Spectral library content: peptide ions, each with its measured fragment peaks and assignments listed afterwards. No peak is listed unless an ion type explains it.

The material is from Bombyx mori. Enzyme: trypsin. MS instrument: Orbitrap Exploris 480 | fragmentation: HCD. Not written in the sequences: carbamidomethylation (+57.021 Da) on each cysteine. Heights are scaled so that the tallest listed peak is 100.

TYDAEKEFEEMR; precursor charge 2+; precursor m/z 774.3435
m_z=158.093, ab=4, label=y1-17
m_z=159.078, ab=5, label=int DA-28
m_z=173.093, ab=4, label=int AE-28
m_z=175.120, ab=19, label=y1
m_z=187.072, ab=7, label=int DA
m_z=201.088, ab=3, label=int AE
m_z=237.125, ab=100, label=a2
m_z=265.120, ab=18, label=b2
m_z=279.099, ab=11, label=int YD
m_z=306.162, ab=27, label=y2
m_z=316.115, ab=5, label=int DAE
m_z=350.138, ab=5, label=int YDA
m_z=362.137, ab=4, label=b3-18
m_z=380.148, ab=38, label=b3
m_z=433.172, ab=3, label=b4-18
m_z=435.206, ab=10, label=y3
m_z=451.184, ab=7, label=b4
m_z=484.733, ab=6, label=y7^2
m_z=564.248, ab=8, label=y4
m_z=580.229, ab=3, label=b5
m_z=584.774, ab=6, label=y9^2
m_z=642.287, ab=11, label=y10^2
m_z=711.318, ab=30, label=y5
m_z=723.819, ab=6, label=y11^2
m_z=822.352, ab=6, label=y6-18
m_z=837.370, ab=4, label=b7
m_z=840.361, ab=43, label=y6
m_z=968.457, ab=41, label=y7
m_z=1079.495, ab=3, label=y8-18
m_z=1097.502, ab=24, label=y8
m_z=1168.540, ab=19, label=y9
m_z=1266.544, ab=5, label=y10-17
m_z=1283.568, ab=37, label=y10
Confidence in the match: high, 99%

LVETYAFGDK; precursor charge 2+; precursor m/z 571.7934
m_z=120.082, ab=42, label=immonium F
m_z=129.103, ab=30, label=y1-18
m_z=130.087, ab=26, label=y1-17
m_z=136.077, ab=21, label=immonium Y
m_z=147.114, ab=31, label=y1
m_z=185.166, ab=100, label=a2
m_z=201.125, ab=14, label=int VE-28
m_z=213.161, ab=30, label=b2
m_z=229.121, ab=4, label=int VE
m_z=262.142, ab=6, label=y2
m_z=319.163, ab=17, label=y3
m_z=336.158, ab=5, label=int TYA
m_z=376.153, ab=10, label=int ETY-18
m_z=394.165, ab=4, label=int ETY
m_z=466.234, ab=31, label=y4
m_z=537.271, ab=22, label=y5
m_z=700.332, ab=16, label=y6
m_z=801.381, ab=17, label=y7
m_z=912.414, ab=11, label=y8-18
m_z=930.427, ab=37, label=y8
m_z=1029.496, ab=6, label=y9
Confidence in the match: high, 99%

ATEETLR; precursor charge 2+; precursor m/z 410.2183
m_z=86.097, ab=100, label=immonium L/I
m_z=102.056, ab=17, label=immonium E
m_z=112.088, ab=3, label=immonium R-17
m_z=145.098, ab=20, label=a2
m_z=155.083, ab=7, label=b2-18
m_z=158.094, ab=3, label=y1-17
m_z=173.093, ab=11, label=b2
m_z=175.120, ab=21, label=y1
m_z=288.206, ab=4, label=y2
m_z=342.132, ab=5, label=int TEE-18
m_z=360.142, ab=3, label=int TEE
m_z=389.253, ab=14, label=y3
m_z=500.286, ab=3, label=y4-18
m_z=518.297, ab=24, label=y4
m_z=629.330, ab=7, label=y5-18
m_z=630.317, ab=7, label=y5-17
m_z=647.340, ab=38, label=y5
m_z=748.393, ab=6, label=y6
Confidence in the match: high, 99%

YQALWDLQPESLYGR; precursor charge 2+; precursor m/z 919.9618
m_z=157.134, ab=4, label=int AL-28
m_z=159.093, ab=22, label=immonium W
m_z=175.120, ab=14, label=y1
m_z=185.130, ab=5, label=int AL
m_z=200.104, ab=6, label=int QA
m_z=232.142, ab=10, label=y2
m_z=242.152, ab=12, label=int LQ
m_z=264.137, ab=4, label=a2
m_z=274.120, ab=8, label=b2-18
m_z=275.103, ab=12, label=b2-17
m_z=292.131, ab=81, label=b2
m_z=300.171, ab=4, label=int LW
m_z=302.114, ab=9, label=int WD
m_z=313.190, ab=8, label=int QAL
m_z=346.139, ab=5, label=b3-17
m_z=363.169, ab=84, label=b3
m_z=395.206, ab=9, label=y3
m_z=415.200, ab=8, label=int LWD
m_z=448.259, ab=7, label=a4
m_z=476.253, ab=10, label=b4
m_z=486.239, ab=6, label=int ALWD
m_z=595.325, ab=15, label=y5
m_z=662.339, ab=4, label=b5
m_z=777.363, ab=4, label=b6
m_z=804.395, ab=8, label=y7-17
m_z=821.421, ab=100, label=y7
m_z=931.474, ab=6, label=y8-18
m_z=932.460, ab=9, label=y8-17
m_z=949.480, ab=32, label=y8
m_z=1062.566, ab=45, label=y9
m_z=1177.592, ab=62, label=y10
m_z=1363.675, ab=77, label=y11
m_z=1476.757, ab=25, label=y12
m_z=1547.796, ab=35, label=y13
Confidence in the match: high, 99%

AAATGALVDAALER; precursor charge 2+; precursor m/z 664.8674
m_z=143.083, ab=62, label=b2
m_z=175.120, ab=58, label=y1
m_z=212.104, ab=16, label=int ATG-18
m_z=214.120, ab=35, label=b3
m_z=226.120, ab=52, label=int AAT-18
m_z=230.115, ab=28, label=int ATG
m_z=244.131, ab=13, label=int AAT
m_z=354.181, ab=16, label=b5-18
m_z=372.191, ab=14, label=b5
m_z=425.217, ab=15, label=b6-18
m_z=559.324, ab=64, label=y5
m_z=674.351, ab=73, label=y6
m_z=773.422, ab=99, label=y7
m_z=886.511, ab=74, label=y8
m_z=957.547, ab=38, label=y9
m_z=1014.563, ab=100, label=y10
m_z=1115.614, ab=36, label=y11
m_z=1186.644, ab=12, label=y12
Confidence in the match: high, 99%

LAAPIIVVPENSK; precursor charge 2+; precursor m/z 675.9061
m_z=147.114, ab=13, label=y1
m_z=157.135, ab=17, label=a2
m_z=185.130, ab=40, label=b2
m_z=256.168, ab=8, label=b3
m_z=282.183, ab=12, label=int API
m_z=324.231, ab=24, label=int PII
m_z=348.191, ab=10, label=y3
m_z=423.300, ab=16, label=int PIIV
m_z=556.274, ab=14, label=y5-18
m_z=557.263, ab=9, label=y5-17
m_z=574.287, ab=100, label=y5
m_z=673.356, ab=32, label=y6
m_z=772.426, ab=36, label=y7
m_z=885.511, ab=47, label=y8
m_z=998.603, ab=11, label=y9
m_z=1095.651, ab=10, label=y10
Confidence in the match: high, 99%